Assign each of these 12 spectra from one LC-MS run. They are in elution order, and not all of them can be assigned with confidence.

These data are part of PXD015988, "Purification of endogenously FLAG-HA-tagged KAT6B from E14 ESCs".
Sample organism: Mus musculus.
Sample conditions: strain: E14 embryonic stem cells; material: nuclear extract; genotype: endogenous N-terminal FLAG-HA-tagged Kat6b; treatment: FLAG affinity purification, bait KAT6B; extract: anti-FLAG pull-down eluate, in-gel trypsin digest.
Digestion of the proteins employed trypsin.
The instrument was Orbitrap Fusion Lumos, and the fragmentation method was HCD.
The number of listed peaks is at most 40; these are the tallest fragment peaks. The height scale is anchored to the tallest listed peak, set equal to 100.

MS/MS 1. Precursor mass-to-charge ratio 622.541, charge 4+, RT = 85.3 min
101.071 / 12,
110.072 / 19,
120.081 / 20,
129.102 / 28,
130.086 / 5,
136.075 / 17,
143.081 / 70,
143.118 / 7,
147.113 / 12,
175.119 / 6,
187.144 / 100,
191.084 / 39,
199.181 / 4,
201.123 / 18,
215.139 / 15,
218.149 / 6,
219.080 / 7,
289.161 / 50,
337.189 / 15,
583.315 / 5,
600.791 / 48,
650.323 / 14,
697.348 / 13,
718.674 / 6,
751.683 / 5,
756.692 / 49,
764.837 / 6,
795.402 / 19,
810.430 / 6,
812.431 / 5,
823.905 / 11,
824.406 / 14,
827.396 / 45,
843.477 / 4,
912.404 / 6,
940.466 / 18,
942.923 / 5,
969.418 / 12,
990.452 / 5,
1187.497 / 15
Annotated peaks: 175.119: y1; 191.084: a2; 219.080: b2; 289.161: y2; 337.189: y5²⁺; 600.791: y9²⁺; 650.323: y10²⁺; 718.674: y17³⁺; 756.692: y18³⁺; 942.923: y15²⁺; 1187.497: b10
Best candidate: SMNLRPEEDDVPWEDLRDNR as its M+1 isotope
Match probability: 90%

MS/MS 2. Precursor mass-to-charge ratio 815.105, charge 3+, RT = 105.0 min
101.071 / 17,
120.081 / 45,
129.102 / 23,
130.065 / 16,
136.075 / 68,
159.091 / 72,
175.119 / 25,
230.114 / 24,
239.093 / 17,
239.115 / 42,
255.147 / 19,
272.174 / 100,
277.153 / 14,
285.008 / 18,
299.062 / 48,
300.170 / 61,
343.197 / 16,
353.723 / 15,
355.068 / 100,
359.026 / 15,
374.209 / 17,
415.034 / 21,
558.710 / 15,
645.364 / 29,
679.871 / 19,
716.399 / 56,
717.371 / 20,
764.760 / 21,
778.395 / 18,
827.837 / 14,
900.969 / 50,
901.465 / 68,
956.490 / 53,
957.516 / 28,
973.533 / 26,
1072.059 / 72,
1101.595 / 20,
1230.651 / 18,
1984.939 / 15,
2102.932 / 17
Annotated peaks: 101.071: immonium Q; 159.091: immonium W; 175.119: y1; 230.114: internal-TQ; 272.174: a2; 300.170: b2; 343.197: internal-LTQ; 374.209: y3; 645.364: y6; 679.871: y13²⁺; 716.399: y7; 900.969: y17²⁺; 901.465: y17²⁺+i; 957.516: y18²⁺; 973.533: y10; 1072.059: y20²⁺; 1101.595: y11; 1230.651: y12
Best candidate: WLTQIAELEKEQGSLATVAAQR as its M+1 isotope
Match probability: 99%

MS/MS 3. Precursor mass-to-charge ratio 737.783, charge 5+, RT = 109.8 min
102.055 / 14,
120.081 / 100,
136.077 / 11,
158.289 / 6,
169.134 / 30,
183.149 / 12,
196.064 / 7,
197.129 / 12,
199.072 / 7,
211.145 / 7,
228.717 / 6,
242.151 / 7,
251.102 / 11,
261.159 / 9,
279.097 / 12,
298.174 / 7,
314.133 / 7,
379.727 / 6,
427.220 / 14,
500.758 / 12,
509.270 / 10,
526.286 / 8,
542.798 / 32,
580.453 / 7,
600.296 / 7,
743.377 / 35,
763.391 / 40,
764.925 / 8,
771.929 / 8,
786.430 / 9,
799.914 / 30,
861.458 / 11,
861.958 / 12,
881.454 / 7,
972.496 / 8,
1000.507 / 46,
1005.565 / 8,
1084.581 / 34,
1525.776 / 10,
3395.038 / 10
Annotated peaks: 102.055: immonium E; 120.081: immonium F; 136.077: immonium Y; 169.134: internal-PV-CO; 183.149: internal-PL-CO; 197.129: internal-PV; 211.145: internal-PL; 242.151: internal-QL; 251.102: internal-DY-CO; 261.159: internal-IF; 279.097: internal-DY; 298.174: internal-PLS; 314.133: internal-SEP; 427.220: internal-PLSE; 500.758: y8²⁺; 509.270: y13³⁺; 526.286: internal-PLSEV; 743.377: b13²⁺; 763.391: y13²⁺; 799.914: b14²⁺; 861.458: y15²⁺; 861.958: y15²⁺+i; 972.496: b17-H2O²⁺; 1000.507: y8; 1525.776: y13
Best candidate: KTLEQLQEKDTGNIFSEPVPLSEVPDYLDHIK as its M+2 isotope
Match probability: 60%
Other contenders: none of these, probability 40%

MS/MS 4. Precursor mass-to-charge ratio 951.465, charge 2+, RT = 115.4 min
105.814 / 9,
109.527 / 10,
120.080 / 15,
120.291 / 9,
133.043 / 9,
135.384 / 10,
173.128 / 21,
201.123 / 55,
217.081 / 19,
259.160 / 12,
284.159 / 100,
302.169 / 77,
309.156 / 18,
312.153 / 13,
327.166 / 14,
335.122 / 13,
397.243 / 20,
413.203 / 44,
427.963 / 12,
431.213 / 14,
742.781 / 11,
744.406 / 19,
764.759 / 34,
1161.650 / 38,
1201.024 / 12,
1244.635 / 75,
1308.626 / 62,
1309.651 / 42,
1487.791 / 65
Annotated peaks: 120.080: immonium F; 173.128: a2; 201.123: b2; 284.159: b3-H2O; 302.169: b3; 413.203: b4-H2O; 431.213: b4
Best candidate: LSTESDSEDLPTFAFLK as its M+2 isotope
Match probability: 50%
Other contenders: none of these, probability 50%

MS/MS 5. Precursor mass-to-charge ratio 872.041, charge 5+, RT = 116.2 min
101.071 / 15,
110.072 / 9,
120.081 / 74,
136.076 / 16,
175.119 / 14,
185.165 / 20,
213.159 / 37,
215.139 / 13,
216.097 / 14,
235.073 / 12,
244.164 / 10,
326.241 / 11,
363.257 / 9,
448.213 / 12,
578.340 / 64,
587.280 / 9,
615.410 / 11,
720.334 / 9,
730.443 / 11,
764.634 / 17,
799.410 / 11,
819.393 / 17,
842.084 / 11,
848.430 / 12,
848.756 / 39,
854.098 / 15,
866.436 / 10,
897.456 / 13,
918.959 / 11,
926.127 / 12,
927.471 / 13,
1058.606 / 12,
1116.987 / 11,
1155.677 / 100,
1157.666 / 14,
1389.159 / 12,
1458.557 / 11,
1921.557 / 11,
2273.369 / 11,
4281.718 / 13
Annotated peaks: 101.071: immonium Q; 110.072: immonium H; 120.081: immonium F; 175.119: y1; 185.165: a2; 213.159: b2; 215.139: internal-TL; 216.097: internal-GGT; 235.073: internal-SM(ox); 326.241: b3; 578.340: y11²⁺; 615.410: y5; 730.443: y6; 854.098: b22³⁺; 897.456: y16²⁺; 1058.606: y10; 1155.677: y11; 1389.159: b24-NH3²⁺
Best candidate: VLLALFC(cam)HEPC(cam)RPLHQLATDSTFSM(ox)EQPGGTLDLTLIR as its M+3 isotope
Match probability: 55%
Other contenders: none of these, probability 45%

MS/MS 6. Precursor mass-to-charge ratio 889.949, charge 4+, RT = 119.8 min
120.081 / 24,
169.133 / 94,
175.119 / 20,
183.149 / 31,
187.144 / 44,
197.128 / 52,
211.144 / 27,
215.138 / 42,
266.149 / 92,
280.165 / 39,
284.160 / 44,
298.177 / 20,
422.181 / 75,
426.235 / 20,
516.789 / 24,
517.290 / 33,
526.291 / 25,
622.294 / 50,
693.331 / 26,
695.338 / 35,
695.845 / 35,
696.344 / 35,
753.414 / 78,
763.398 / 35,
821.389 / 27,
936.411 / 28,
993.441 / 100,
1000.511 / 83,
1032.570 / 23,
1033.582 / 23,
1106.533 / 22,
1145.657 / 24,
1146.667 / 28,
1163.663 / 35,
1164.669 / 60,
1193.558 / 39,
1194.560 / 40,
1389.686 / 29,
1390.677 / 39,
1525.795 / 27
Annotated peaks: 120.081: immonium F; 187.144: a2; 197.128: b2-H2O; 215.138: b2; 280.165: internal-PLS-H2O; 298.177: internal-PLS; 526.291: internal-PLSEV; 696.344: b6-NH3; 763.398: y13²⁺; 1000.511: y8; 1525.795: y13
Best candidate: TLEQLQEKDTGN(deam)IFSEPVPLSEVPDYLDHIK as its M+1 isotope
Match probability: 30%
Other contenders: TLEQLQEKDTGNIFSEPVPLSEVPDYLDHIK as its M+2 isotope, probability 15%; TLEQLQ(deam)EKDTGNIFSEPVPLSEVPDYLDHIK as its M+1 isotope, probability 10%; TLEQ(deam)LQEKDTGNIFSEPVPLSEVPDYLDHIK as its M+1 isotope, probability 5%; none of these, probability 40%

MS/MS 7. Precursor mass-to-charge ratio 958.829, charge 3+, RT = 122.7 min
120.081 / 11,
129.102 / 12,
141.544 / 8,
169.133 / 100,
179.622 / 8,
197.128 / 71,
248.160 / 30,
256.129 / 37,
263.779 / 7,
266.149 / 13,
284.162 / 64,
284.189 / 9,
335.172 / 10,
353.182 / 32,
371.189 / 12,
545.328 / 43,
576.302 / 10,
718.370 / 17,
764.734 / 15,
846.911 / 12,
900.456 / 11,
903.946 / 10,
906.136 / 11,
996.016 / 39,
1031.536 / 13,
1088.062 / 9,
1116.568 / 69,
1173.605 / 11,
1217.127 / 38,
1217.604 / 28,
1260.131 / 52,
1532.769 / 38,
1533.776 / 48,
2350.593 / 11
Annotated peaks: 120.081: immonium F; 129.102: y1-H2O; 248.160: y2; 256.129: b3; 266.149: internal-PVS-H2O; 284.162: internal-PVS; 371.189: internal-PVSS; 545.328: y5; 718.370: y13²⁺; 846.911: y15²⁺; 1088.062: y20²⁺; 1116.568: y21²⁺; 1260.131: y24²⁺; 1532.769: y14; 1533.776: y14+i
Best candidate: SAPVSSIGNAALLC(cam)PHGGLMFTFPSLTK as its M+1 isotope
Match probability: 90%

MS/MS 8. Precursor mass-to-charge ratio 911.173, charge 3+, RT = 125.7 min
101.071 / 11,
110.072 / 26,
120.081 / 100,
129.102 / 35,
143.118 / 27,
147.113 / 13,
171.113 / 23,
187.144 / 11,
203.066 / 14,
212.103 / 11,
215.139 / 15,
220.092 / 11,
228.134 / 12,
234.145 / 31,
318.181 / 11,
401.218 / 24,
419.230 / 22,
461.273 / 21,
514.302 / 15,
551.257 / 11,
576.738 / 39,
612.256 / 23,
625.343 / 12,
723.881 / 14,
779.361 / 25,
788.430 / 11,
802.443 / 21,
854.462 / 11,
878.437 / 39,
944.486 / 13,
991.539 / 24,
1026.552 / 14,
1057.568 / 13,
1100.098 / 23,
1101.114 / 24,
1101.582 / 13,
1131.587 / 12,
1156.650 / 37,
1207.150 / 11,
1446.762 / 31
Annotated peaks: 101.071: immonium Q; 110.072: immonium H; 120.081: immonium F; 129.102: y1-H2O; 143.118: a2; 147.113: y1; 171.113: b2; 187.144: internal-TL-CO; 215.139: internal-TL; 228.134: internal-LN; 234.145: y2; 318.181: b3; 401.218: b4-H2O; 419.230: b4; 461.273: y4; 514.302: b5-H2O; 723.881: y13²⁺; 802.443: y7; 944.486: b9; 1026.552: y19²⁺; 1057.568: b10; 1100.098: y20²⁺; 1131.587: y10; 1156.650: b11; 1207.150: y22²⁺; 1446.762: y13
Best candidate: GLFTLFAGHLVKPFADTLNQVNISK as its M+1 isotope
Match probability: 99%

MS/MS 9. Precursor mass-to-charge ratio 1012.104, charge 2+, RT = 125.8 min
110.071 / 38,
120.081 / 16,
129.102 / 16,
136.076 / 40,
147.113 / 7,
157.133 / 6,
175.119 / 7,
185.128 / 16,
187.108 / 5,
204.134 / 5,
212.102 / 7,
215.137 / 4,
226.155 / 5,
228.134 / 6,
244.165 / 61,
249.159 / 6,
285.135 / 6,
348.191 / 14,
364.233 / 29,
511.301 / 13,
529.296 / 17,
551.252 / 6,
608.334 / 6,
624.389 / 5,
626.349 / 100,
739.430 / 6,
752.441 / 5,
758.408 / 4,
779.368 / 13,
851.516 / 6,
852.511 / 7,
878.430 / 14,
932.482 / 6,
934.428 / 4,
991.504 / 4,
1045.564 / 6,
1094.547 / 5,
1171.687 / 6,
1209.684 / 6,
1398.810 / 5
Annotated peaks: 110.071: immonium H; 120.081: immonium F; 129.102: y1-H2O; 147.113: y1; 226.155: y2-H2O; 244.165: y2; 364.233: b3; 511.301: b4; 624.389: b5; 752.441: b6; 851.516: b7; 1171.687: y11; 1209.684: b11; 1398.810: y13
Best candidate: ILHFLQVSSIAELTLIPK as its M+1 isotope
Match probability: 90%

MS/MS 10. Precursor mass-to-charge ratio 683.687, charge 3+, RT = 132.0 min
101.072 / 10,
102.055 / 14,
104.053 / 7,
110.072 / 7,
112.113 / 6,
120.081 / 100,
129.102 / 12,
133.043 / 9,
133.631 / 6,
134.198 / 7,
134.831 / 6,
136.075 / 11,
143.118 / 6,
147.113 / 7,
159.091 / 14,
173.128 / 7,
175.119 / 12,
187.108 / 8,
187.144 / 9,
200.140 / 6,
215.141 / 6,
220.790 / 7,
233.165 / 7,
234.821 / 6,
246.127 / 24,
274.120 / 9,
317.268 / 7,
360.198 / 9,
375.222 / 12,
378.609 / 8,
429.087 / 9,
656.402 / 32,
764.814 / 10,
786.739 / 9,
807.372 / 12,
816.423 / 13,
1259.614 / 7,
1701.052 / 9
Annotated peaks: 101.072: immonium Q; 102.055: immonium E; 120.081: immonium F; 129.102: y1-H2O; 133.043: a1; 147.113: y1; 246.127: a2; 274.120: b2; 375.222: y3; 656.402: y6; 807.372: b7; 816.423: y7
Best candidate: C(cam)IFTLGDIAQLC(cam)PAIVEK as its M+1 isotope
Match probability: 85%
Other contenders: none of these, probability 15%

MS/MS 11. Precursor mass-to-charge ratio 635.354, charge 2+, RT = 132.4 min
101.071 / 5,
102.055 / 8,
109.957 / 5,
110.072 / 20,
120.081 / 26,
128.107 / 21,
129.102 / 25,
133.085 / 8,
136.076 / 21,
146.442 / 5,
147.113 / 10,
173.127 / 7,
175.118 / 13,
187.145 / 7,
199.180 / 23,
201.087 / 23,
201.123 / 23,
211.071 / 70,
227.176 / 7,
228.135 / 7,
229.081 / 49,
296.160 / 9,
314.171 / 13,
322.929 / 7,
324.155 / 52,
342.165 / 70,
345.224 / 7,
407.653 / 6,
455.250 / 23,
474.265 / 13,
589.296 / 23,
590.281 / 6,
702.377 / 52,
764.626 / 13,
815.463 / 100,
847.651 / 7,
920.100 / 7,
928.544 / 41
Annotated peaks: 102.055: immonium E; 173.127: internal-SL-CO; 175.118: y1; 199.180: internal-LI-CO; 201.087: a2; 201.123: internal-SL; 211.071: b2-H2O; 227.176: internal-LI; 229.081: b2; 314.171: a3; 324.155: b3-H2O; 342.165: b3; 345.224: y3; 455.250: b4; 474.265: y4; 589.296: y5; 702.377: y6; 815.463: y7; 928.544: y8
Best candidate: (+26)-DSLIIIDELGR
Match probability: 85%
Other contenders: none of these, probability 15%

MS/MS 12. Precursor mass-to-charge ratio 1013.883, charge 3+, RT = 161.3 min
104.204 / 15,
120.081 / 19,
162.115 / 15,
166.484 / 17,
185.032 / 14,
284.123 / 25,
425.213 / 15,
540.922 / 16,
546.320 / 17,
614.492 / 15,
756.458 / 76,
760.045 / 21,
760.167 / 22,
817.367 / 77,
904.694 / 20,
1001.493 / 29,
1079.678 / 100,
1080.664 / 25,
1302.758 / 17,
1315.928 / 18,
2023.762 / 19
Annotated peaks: 120.081: immonium F; 284.123: b2; 546.320: y5; 756.458: y7; 817.367: b6; 1001.493: b8; 1079.678: y10
Best candidate: (+26)-EQYEQILAFVQGTVAEGAPIIPISAQLK
Match probability: 40%
Other contenders: none of these, probability 60%